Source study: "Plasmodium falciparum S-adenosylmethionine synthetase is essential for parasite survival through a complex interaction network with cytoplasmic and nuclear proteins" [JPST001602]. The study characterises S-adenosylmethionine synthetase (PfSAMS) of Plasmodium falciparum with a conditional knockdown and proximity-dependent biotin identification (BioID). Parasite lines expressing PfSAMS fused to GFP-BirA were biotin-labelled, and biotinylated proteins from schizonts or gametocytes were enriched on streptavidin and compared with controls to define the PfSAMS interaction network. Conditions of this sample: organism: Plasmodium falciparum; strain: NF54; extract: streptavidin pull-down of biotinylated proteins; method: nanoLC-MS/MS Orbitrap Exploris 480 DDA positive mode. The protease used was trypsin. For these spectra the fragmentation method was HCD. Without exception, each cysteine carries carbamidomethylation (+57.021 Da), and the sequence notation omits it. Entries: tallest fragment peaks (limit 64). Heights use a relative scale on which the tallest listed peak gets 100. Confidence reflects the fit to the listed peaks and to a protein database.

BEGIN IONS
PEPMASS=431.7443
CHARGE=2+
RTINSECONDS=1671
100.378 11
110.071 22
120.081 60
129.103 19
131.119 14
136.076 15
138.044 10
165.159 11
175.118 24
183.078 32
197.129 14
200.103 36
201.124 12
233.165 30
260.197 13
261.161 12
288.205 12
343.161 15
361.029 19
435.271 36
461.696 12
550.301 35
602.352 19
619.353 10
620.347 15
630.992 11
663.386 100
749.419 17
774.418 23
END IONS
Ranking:
  AQLDFIR (0.99)
Mods: none; Calculated mass: 861.4709 Da; Precursor error: +3.7 ppm; Bond coverage: 5 of 6; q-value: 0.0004; Order not shown by the fragments: A1-Q2
Fragment annotation: y5+ = 663.386, immonium F = 120.081, b2+ = 200.103, y3+ = 435.271, y4+ = 550.301, b2-NH3+ = 183.078, internal FI-CO = 233.165, y1+ = 175.118, y6-NH3+ = 774.418, y2+ = 288.205, internal FI = 261.161